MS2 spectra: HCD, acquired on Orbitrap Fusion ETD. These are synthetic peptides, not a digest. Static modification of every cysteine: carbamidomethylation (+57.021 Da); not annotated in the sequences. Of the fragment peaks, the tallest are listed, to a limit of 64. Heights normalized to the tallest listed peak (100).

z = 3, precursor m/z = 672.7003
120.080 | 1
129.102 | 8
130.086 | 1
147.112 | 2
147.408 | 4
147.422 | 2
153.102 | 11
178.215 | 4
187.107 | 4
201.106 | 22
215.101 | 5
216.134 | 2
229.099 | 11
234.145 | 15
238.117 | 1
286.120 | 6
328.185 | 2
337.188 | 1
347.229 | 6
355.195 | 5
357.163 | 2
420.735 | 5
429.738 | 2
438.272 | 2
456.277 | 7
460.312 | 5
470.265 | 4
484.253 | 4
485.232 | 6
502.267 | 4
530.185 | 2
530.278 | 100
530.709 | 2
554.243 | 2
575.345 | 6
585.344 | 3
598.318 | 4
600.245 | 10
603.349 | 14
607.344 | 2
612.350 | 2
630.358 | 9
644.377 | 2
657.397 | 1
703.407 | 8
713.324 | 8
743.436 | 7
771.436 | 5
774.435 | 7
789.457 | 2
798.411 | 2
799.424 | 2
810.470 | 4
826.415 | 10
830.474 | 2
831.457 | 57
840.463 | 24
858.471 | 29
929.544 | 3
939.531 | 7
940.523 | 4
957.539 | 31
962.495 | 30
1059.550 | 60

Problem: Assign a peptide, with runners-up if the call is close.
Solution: VDLKFPASVPMGAQDLISK [99%]

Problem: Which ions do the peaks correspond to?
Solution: 120.080 -> immonium F | 129.102 -> y1-H2O | 130.086 -> y1-NH3 | 147.112 -> y1 | 187.107 -> a2 | 201.106 -> PM-CO internal | 215.101 -> b2 | 216.134 -> y2-H2O | 229.099 -> PM internal | 234.145 -> y2 | 286.120 -> PMG internal | 328.185 -> b3 | 347.229 -> y3 | 355.195 -> PASV internal | 357.163 -> PMGA internal | 420.735 -> b8-H2O(2+) | 429.738 -> b8(2+) | 438.272 -> b4-H2O | 456.277 -> b4 | 460.312 -> y4 | 470.265 -> b9-H2O(2+) | 530.278 -> y10(2+) | 575.345 -> y5 | 585.344 -> b5-H2O | 600.245 -> PMGAQD internal | 603.349 -> b5 | 743.436 -> a7 | 771.436 -> b7 | 774.435 -> y7 | 830.474 -> a8 | 831.457 -> y8 | 840.463 -> b8-H2O | 858.471 -> b8 | 929.544 -> a9 | 939.531 -> b9-H2O | 940.523 -> b9-NH3 | 957.539 -> b9 | 962.495 -> y9 | 1059.550 -> y10